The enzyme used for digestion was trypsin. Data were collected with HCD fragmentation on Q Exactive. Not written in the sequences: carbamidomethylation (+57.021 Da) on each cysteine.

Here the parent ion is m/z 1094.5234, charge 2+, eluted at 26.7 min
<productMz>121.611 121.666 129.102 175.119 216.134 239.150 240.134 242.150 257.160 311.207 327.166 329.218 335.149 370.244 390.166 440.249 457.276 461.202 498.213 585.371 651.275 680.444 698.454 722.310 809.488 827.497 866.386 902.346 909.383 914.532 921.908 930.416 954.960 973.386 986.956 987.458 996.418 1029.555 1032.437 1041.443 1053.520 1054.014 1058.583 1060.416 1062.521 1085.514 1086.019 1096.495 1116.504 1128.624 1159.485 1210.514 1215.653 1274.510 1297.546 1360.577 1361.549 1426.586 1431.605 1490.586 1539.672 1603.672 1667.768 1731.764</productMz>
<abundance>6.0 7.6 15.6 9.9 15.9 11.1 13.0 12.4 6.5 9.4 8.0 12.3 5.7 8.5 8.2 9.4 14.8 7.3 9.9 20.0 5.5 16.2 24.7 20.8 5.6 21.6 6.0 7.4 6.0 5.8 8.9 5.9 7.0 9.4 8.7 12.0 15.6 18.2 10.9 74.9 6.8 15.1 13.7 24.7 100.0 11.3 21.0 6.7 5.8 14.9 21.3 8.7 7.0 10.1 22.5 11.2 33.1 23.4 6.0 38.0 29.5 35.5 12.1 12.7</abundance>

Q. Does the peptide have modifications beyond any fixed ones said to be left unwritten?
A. Affirmative: oxidation on M14.

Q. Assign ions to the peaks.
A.
175.119  y1
335.149  y2
498.213  y3
902.346  y6
973.386  y7
1060.416  y8
1159.485  y9
1274.510  y10
1361.549  y11
1490.586  y12
1603.672  y13
1731.764  y14
866.386  y14^2
930.416  y15^2
986.956  y16^2
216.134  b2
329.218  b3
457.276  b4
585.371  b5
698.454  b6
827.497  b7
914.532  b8
1029.555  b9
1128.624  b10
1215.653  b11
909.383  y7-CH4SO
996.418  y8-CH4SO
1210.514  y10-CH4SO
1297.546  y11-CH4SO
1426.586  y12-CH4SO
1539.672  y13-CH4SO
1667.768  y14-CH4SO
921.908  y15-NH3^2
954.960  y16-CH4SO^2
311.207  b3-H2O
440.249  b4-NH3
680.444  b6-H2O
809.488  b7-H2O
1062.521  p-CH4SO^2
1085.514  p-H2O^2
242.150  int. IQ
257.160  int. QK
370.244  int. KIQ
987.458  y16^2+i
1086.019  p-H2O^2+i

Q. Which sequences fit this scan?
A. SKIQKLESDVSAQM[Oxidation]EYCR
Chance of being right: 0.99
Alternatives: none in contention